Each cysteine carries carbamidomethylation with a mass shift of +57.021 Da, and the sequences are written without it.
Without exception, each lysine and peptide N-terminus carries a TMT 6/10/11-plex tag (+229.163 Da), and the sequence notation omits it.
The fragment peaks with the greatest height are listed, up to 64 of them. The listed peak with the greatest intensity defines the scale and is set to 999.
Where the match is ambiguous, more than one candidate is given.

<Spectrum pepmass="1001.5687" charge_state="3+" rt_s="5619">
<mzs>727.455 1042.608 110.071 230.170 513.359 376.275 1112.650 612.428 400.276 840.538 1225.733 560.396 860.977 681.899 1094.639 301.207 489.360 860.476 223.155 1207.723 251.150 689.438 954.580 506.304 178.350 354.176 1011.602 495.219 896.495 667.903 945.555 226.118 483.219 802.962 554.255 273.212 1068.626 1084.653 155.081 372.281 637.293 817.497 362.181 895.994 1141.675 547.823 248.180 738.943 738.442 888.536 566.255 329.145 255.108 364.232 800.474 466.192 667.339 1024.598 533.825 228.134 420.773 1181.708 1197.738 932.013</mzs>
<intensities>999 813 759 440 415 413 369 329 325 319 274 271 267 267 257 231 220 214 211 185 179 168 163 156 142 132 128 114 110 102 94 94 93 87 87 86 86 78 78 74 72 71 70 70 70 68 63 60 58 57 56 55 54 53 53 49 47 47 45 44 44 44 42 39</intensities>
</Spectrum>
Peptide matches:
- AVLVDLNGTLHIEDAAVPGAQEALK [very high, 99%]
Theoretical neutral mass: 3001.6854 Da
Precursor error: -0.4 ppm
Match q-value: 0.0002
Stretches of unproven order: none
Matched peaks: 110.071 [H immonium], 155.081 [int. PG], 223.155 [int. LH-CO], 226.118 [int. PGA], 228.134 [int. LN], 230.170 [cleaved tag], 251.150 [int. LH], 273.212 [a1+], 301.207 [b1+], 329.145 [int. AQE], 354.176 [int. PGAQ], 364.232 [int. LHI], 372.281 [a2+], 376.275 [y1+], 400.276 [b2+], 483.219 [int. PGAQE], 489.360 [y2+], 495.219 [int. HIED], 513.359 [b3+], 554.255 [int. PGAQEA], 560.396 [y3+], 612.428 [b4+], 681.899 [b11++], 689.438 [y4+], 727.455 [b5+], 738.442 [b12++], 738.943 [b12++ isotope], 800.474 [y5-NH3+], 802.962 [b13++], 817.497 [y5+], 840.538 [b6+], 860.476 [b14++], 860.977 [b14++ isotope], 888.536 [y6+], 895.994 [b15++], 896.495 [b15++ isotope], 945.555 [y7+], 954.580 [b7+], 1011.602 [b8+], 1024.598 [y8-H2O+], 1042.608 [y8+], 1084.653 [a9+], 1094.639 [b9-H2O+], 1112.650 [b9+], 1141.675 [y9+], 1197.738 [a10+], 1207.723 [b10-H2O+], 1225.733 [b10+]

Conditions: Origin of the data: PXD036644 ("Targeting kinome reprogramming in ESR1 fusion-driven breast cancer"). Species in the dataset: Homo sapiens and Mus musculus. Conditions of this sample: material: patient-derived xenograft tumor; clinical group: ER-positive breast cancer; fraction: 04. Digest: trypsin. Instrument: LTQ Orbitrap (fragmentation by HCD).